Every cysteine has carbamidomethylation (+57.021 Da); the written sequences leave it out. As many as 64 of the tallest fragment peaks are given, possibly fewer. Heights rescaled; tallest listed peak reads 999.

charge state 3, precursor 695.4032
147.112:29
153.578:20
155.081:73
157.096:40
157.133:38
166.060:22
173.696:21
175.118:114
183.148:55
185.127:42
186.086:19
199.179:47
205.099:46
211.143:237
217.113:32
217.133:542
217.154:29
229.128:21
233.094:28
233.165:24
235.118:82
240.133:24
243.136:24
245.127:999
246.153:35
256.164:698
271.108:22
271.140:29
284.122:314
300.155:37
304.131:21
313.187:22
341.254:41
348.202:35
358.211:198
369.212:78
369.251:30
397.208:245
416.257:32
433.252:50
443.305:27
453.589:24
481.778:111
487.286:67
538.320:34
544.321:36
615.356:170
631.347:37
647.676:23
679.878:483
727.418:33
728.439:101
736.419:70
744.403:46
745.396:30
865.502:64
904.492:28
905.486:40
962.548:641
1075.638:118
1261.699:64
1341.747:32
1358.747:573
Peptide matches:
* AAILPFIPGELPHLAQAVAR - 99%
Mods: none | Calculated monoisotopic mass: 2083.1942 Da | Matched intensity: 89% | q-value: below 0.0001 | Organism: Nitrospira moscoviensis | Measured neutral mass: 2083.188 Da | Order not fixed by the main ion series: A1-I3, P5-F6, G9-E10, A17-V18
Peak assignments:
147.112:29 = ?
153.578:20 = ?
155.081:73 = internal PG
157.096:40 = ?
157.133:38 = internal AI-CO
166.060:22 = ?
173.696:21 = ?
175.118:114 = y(1)+
183.148:55 = internal LP-CO
185.127:42 = internal AI
186.086:19 = ?
199.179:47 = ?
205.099:46 = ?
211.143:237 = internal LP
217.113:32 = ?
217.133:542 = internal PF-CO
217.154:29 = ?
229.128:21 = y(2)-NH3+
233.094:28 = ?
233.165:24 = ?
235.118:82 = internal PH
240.133:24 = ?
243.136:24 = ?
245.127:999 = internal PF
246.153:35 = y(2)+
256.164:698 = b(3)+
271.108:22 = ?
271.140:29 = internal AQA
284.122:314 = internal PGE
300.155:37 = internal GEL
304.131:21 = ?
313.187:22 = internal LAQ
341.254:41 = a(4)+
348.202:35 = internal LPH
358.211:198 = internal LPF
369.212:78 = ?
369.251:30 = b(4)+
397.208:245 = internal IPGE
416.257:32 = y(4)+
433.252:50 = y(8)++
443.305:27 = ?
453.589:24 = ?
481.778:111 = y(9)++
487.286:67 = ?
538.320:34 = y(10)++
544.321:36 = y(5)+
615.356:170 = y(6)+
631.347:37 = y(12)++
647.676:23 = ?
679.878:483 = y(13)++
727.418:33 = y(14)-H2O++
728.439:101 = y(7)+
736.419:70 = y(14)++
744.403:46 = ?
745.396:30 = ?
865.502:64 = y(8)+
904.492:28 = ?
905.486:40 = ?
962.548:641 = y(9)+
1075.638:118 = y(10)+
1261.699:64 = y(12)+
1341.747:32 = ?
1358.747:573 = y(13)+

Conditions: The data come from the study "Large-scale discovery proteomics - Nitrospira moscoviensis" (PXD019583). The sample material stems from Nitrospira moscoviensis. Experimental condition: run type: fraction series; strain: M-1; genome: NZ_CP011801.1; material: cells; medium: NOB mineral salts medium with nitrite; setting: membrane bioreactor, steady state; extract: soluble protein fraction, high pH reversed-phase fractionated; fraction: high pH fraction 8. Digestion was done with trypsin. The instrument was Q Exactive.